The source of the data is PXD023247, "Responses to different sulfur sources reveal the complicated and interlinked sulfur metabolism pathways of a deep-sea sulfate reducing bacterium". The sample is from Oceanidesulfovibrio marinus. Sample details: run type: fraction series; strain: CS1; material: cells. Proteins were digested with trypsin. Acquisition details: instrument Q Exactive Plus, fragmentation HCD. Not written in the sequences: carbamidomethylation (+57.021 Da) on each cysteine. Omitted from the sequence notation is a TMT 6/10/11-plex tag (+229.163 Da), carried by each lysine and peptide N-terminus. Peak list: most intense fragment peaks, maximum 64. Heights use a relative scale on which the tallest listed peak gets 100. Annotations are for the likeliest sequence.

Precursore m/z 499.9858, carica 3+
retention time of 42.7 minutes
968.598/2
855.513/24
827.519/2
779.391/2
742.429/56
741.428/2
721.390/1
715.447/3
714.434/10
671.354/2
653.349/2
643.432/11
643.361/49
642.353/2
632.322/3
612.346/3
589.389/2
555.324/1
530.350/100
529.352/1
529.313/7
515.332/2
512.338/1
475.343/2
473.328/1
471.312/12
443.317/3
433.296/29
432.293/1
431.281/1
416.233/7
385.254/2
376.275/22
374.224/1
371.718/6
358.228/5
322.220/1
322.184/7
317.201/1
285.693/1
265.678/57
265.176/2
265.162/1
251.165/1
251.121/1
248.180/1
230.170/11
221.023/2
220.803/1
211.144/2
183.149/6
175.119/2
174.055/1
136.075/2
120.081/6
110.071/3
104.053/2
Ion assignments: 376.275 is y1 +K, 433.296 is y2 +G, 530.350 is y3 +P, 265.678 is y3^2+, 643.432 is y4 +I, 322.220 is y4^2+, 416.233 is b2 +GE, 529.313 is b3 +I, 643.361 is b4 +N, 742.429 is b5 +V, 855.513 is b6 +I, 968.598 is b7 +I, 512.338 is y3-H2O, 714.434 is a5, 827.519 is a6, 183.149 is int. IP-CO, 211.144 is int. IP, 230.170 is intact tag
Likeliest peptide: GEINVIIPGK
Probability: 99%
Competing matches: none found
PTMs: only the fixed ones; Monoisotopic mass: 1496.9332 Da; Precursor mass error: +1.6 ppm; Cleavages seen: 8 of 9; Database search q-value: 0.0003; Source protein: DUF169 domain-containing protein (DQK91_10965, A0A6P1ZIZ5); Location: 204-213; Precursor neutral mass: 1496.936 Da; Order not shown by the fragments: G1-E2